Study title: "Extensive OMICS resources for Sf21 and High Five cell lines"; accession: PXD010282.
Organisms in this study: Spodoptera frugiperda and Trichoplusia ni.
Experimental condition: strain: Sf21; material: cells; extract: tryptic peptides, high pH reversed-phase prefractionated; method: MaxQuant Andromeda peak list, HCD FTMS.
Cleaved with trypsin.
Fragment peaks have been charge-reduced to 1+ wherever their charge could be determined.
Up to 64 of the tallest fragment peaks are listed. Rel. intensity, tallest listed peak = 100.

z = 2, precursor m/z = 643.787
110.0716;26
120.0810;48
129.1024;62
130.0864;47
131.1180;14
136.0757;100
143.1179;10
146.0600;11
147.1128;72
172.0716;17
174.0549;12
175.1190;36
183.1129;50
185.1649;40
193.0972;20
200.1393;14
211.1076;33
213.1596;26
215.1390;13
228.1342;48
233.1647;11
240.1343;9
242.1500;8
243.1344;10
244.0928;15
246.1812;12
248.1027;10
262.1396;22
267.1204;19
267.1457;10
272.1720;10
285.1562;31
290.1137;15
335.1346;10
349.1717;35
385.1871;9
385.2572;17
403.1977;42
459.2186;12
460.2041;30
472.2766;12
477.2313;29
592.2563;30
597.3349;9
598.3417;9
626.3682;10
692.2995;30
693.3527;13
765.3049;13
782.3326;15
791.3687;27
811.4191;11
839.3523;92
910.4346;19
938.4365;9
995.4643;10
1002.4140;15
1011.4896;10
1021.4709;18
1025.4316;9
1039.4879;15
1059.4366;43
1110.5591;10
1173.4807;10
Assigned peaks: Y immonium = 136.0757, y7 = 839.3523, y1 = 147.1128, y1-H2O = 129.1024, b2 = 228.1342, y1-NH3 = 130.0864, y9 = 1059.4366, y3 = 349.1717, b2-NH3 = 211.1076, b3 = 285.1562, y5 = 592.2563, y4-NH3 = 460.2041, y4 = 477.2313, y2 = 262.1396, internal NG = 172.0716, y6 = 782.3326, internal DQ = 244.0928, y8 = 1002.4140, a2 = 200.1393, y6-NH3 = 765.3049, y4-H2O = 459.2186, internal NGY = 335.1346, y10 = 1173.4807, b3-H2O = 267.1457, internal GW[Trp->Kynurenin] = 248.1027, b9 = 1025.4316
Leading candidate: LNGYGW[Trp->Kynurenin]DQSDK
Confidence: 90%
Mods: oxidation to kynurenine on W6; Molecular formula: C55H79N15O21; Intensity explained: 55%; Order taken from the database: none